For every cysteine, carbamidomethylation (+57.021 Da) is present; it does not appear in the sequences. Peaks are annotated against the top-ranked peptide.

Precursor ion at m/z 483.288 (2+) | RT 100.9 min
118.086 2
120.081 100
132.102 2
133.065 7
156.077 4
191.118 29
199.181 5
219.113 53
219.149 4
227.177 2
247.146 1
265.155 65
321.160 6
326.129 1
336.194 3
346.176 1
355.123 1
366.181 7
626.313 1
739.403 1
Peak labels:
mz,ion
156.077,y1
199.181,a2
227.177,b2
626.313,y5
739.403,y6
Match: LIIIDEIH [moderate, 65%]

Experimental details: The sample was sourced from Danio rerio. Zebrafish carrying CRISPR knockout alleles of naa80, the actin N-terminal acetyltransferase, were used to test whether Naa80 acetylates actins in vivo. Skeletal muscle, heart and gut from wild-type, heterozygous and homozygous (two allele) adult fish were analysed by shotgun proteomics to read actin N-terminal acetylation status. Tissue lysis in NP-40 buffer, reduction/alkylation, protein aggregation capture on magnetic beads, trypsin/LysC digestion, C18 desalting; nanoLC 50 cm C18, 195 min gradient, Orbitrap Exploris 480 DDA Top15 HCD. The sample: material: gut; genotype: wild type. Peptides were generated by digestion with trypsin. These are HCD spectra acquired on Orbitrap Exploris 480.